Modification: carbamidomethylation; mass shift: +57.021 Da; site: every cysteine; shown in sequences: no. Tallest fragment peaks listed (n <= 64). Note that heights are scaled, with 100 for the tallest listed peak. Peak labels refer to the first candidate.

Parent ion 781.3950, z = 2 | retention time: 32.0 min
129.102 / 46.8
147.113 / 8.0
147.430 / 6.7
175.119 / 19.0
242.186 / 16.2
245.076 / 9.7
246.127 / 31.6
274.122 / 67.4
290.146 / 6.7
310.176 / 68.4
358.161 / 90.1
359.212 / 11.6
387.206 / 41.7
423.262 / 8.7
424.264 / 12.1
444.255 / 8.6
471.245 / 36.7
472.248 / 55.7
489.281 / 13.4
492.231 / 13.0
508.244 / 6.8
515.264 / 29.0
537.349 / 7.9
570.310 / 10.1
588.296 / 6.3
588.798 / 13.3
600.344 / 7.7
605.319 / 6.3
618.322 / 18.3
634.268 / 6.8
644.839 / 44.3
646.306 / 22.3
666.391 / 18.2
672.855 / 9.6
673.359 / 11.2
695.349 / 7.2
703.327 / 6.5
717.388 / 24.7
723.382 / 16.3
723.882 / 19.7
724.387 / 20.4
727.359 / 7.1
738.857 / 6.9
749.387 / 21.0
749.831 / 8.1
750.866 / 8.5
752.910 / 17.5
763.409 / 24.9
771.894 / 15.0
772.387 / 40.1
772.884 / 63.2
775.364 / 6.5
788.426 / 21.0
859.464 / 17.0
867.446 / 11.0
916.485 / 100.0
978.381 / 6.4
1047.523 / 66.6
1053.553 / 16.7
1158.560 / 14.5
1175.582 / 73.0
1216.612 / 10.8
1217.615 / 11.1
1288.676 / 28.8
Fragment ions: 175.119 y1 +R; 290.146 y2 +D; 489.281 y4 +AK; 618.322 y5 +E; 717.388 y6 +V; 788.426 y7 +A; 859.464 y8 +A; 916.485 y9 +G; 1047.523 y10 +M; 1175.582 y11 +Q; 588.296 y11^2+; 1288.676 y12 +I; 644.839 y12^2+; 274.122 b2 +CL; 387.206 b3 +I; 515.264 b4 +Q; 646.306 b5 +M; 703.327 b6 +G; 472.248 y4-17; 1158.560 y11-17; 246.127 a2; 359.212 a3; 772.387 precursor-18^2+; 772.884 precursor-17^2+
Possible sequences:
- CLIQMGAAVEAKDR, 99%
Molecular formula: C64H112N20O21S2; Precursor error: +0.1 ppm; Bonds covered: 11 of 13; Measured neutral mass: 1560.775 Da; Residues whose order the peaks leave open: C1-L2, A11-K12

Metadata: Sample conditions: run type: standard. The fragmentation method was HCD. The sample consists of synthetic peptides.